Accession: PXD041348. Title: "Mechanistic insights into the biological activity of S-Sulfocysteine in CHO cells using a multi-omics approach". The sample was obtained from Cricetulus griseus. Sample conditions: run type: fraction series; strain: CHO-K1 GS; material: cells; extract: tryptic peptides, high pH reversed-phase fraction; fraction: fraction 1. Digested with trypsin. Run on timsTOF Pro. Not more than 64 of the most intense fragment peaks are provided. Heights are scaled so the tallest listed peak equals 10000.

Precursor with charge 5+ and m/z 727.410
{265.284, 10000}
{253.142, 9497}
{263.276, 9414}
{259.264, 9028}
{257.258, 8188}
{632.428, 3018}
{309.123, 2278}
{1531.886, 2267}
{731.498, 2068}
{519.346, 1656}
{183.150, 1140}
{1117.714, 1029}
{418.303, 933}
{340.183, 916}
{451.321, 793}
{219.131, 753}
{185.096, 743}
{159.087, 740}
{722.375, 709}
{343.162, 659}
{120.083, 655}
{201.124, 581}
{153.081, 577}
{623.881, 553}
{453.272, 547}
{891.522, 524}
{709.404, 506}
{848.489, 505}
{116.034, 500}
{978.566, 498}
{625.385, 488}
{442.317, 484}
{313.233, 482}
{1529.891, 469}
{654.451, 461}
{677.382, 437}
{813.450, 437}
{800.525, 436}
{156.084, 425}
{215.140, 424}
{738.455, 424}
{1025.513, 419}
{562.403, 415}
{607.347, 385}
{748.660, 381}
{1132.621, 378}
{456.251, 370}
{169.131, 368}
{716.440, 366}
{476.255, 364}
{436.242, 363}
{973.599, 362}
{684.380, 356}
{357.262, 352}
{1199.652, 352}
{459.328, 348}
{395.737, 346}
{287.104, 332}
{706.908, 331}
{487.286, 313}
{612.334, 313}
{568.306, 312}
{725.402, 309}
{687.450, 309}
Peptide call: (tmtpro)-LTLVC(cam)STSPGPLELDLTGDLESFK(tmtpro)K(tmtpro) (0.90)
Intensity explained: 17%
Cleavages seen: 11 of 24
Organism: Cricetulus griseus
Neutral mass: 3632.014 Da
Order taken from the database: T7-T17, G18-L20, S22-F23
Assignments: b3 = 632.43, y8 = 1531.89, b4 = 731.50, b2 = 519.35, y4 = 1117.71, b1 = 418.30, y1 = 451.32, imm. F = 120.08, y5(2+) = 623.88, b5 = 891.52, b6 = 978.57, y2(2+) = 442.32